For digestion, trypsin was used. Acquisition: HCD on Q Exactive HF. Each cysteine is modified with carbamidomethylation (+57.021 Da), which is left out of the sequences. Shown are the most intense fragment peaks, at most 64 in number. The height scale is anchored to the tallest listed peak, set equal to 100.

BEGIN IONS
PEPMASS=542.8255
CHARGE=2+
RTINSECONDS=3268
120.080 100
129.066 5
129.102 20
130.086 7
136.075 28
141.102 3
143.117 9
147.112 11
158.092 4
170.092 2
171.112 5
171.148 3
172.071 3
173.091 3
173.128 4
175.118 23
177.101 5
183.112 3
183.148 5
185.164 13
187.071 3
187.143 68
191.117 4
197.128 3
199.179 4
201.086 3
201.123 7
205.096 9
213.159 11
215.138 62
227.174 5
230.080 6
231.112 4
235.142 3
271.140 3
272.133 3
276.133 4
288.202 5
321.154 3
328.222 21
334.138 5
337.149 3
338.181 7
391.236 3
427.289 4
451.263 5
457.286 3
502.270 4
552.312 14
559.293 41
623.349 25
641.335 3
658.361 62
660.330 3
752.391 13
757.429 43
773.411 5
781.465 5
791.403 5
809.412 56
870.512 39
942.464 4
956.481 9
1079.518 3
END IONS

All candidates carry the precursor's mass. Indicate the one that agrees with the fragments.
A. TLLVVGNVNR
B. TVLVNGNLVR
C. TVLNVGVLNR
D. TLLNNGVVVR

Best fit: A
Number of matched b and y ions: 9 for A, 2 for B, 2 for C and 5 for D.

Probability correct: 99%
Peak annotations:
  158.09 y1-NH3
  172.07 internal GN
  175.12 y1
  185.16 internal LV-CO
  187.14 a2
  197.13 b2-H2O
  199.18 internal LL-CO
  213.16 internal LV
  215.14 b2
  227.17 internal LL
  271.14 internal VGN
  272.13 y2-NH3
  328.22 b3
  427.29 b4
  502.27 y4
  559.29 y5
  641.34 y6-NH3
  658.36 y6
  757.43 y7
  870.51 y8